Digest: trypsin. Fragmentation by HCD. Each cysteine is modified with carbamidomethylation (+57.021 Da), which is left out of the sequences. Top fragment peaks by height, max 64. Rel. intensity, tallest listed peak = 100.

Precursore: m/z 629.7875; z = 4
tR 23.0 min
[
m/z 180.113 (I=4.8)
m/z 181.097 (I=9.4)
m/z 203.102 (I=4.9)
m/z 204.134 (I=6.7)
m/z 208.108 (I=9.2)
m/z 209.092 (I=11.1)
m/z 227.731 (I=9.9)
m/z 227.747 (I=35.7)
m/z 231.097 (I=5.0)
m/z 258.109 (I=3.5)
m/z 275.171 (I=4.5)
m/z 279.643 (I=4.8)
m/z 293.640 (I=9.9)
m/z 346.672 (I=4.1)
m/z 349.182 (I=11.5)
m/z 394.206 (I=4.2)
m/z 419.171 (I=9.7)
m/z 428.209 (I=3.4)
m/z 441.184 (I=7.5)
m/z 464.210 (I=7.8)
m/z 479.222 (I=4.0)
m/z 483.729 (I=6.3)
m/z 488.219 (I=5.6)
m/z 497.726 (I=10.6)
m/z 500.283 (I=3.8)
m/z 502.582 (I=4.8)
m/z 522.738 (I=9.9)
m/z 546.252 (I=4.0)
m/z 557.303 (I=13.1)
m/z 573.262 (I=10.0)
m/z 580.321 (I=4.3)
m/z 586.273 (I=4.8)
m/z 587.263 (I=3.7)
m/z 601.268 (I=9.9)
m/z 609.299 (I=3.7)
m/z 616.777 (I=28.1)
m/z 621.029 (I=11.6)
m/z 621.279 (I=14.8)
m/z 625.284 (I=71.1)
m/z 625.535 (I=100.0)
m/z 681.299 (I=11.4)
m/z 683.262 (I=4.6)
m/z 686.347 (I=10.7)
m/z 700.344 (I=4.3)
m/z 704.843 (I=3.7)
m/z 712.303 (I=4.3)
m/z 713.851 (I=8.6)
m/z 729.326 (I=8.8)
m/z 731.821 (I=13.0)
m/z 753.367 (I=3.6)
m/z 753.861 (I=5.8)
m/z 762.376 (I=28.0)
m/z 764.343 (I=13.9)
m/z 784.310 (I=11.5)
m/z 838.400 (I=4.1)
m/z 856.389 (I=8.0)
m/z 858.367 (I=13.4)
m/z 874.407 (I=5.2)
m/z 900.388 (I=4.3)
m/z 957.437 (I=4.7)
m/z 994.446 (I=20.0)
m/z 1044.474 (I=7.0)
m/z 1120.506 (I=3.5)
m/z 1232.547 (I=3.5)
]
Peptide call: QPPGSHLSSYTESTSVEQHDSSR (secure, 99%)
Modified residues: none | Precursor mass error: -0.1 ppm | Intensity explained: 56% | Stretches of unproven order: Q1-P2, P3-L7, S8-Y10, S21-R23
Peak labels: {"p-NH3 4+": 625.535, "p-H2O 4+": 625.284, "y11 2+": 616.777, "y21 3+": 764.343, "y7": 858.367, "y13 2+": 731.821, "y3": 349.182, "y12 2+": 681.299, "b2-NH3": 209.092, "y10 2+": 573.262, "y9 2+": 522.738, "y5": 601.268, "b6-H2O 2+": 293.640, "b2-H2O": 208.108, "y6": 729.326, "y4": 464.210, "y9": 1044.474, "y13 3+": 488.219, "b9-NH3": 874.407, "b6-H2O": 586.273, "y8": 957.437, "y6-NH3": 712.303, "y16 2+": 900.388, "b7-NH3": 700.344, "y8 2+": 479.222, "int(EQ)": 258.109, "y11": 1232.547}
Further peaks fit a co-eluting peptide: TEGHEETPLPPAQSQTQEGGPAAGK (4+, m/z 630.05): y2 204.134, b2 231.097, y3 275.171, y6 500.283, y7 557.303, b6 683.262, y8 686.347, b7 784.310, b9 994.446